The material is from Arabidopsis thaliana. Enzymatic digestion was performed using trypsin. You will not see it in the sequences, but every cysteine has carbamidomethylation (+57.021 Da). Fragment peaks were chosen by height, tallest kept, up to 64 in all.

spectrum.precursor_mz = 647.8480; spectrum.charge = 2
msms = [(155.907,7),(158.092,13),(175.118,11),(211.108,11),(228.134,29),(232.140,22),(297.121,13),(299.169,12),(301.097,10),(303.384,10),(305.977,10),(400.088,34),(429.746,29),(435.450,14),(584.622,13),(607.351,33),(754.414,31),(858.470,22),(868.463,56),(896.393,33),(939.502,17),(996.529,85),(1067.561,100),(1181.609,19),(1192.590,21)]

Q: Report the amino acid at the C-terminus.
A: R, arginine.

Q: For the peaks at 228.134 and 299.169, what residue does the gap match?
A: The distance between the peaks is 71.035, which fits the residue mass of alanine (A), 71.037.

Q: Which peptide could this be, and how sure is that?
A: INAGANFYIVGR
Confidence: 0.99
Lower-ranked matches: none in contention

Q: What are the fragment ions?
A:
* 158.092 = y(1)-NH3+
* 175.118 = y(1)+
* 211.108 = b(2)-NH3+
* 228.134 = b(2)+
* 232.140 = y(2)+
* 299.169 = b(3)+
* 607.351 = y(5)+
* 754.414 = y(6)+
* 868.463 = y(7)+
* 939.502 = y(8)+
* 996.529 = y(9)+
* 1067.561 = y(10)+
* 1181.609 = y(11)+

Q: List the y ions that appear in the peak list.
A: y1, y2, y5, y6, y7, y8, y9, y10 and y11.

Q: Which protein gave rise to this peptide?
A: ATP sulfurylase 1, chloroplastic (APS1, Q9LIK9), residues 339 to 350 (shared; other genes: 7).

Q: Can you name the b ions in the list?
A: b2 and b3.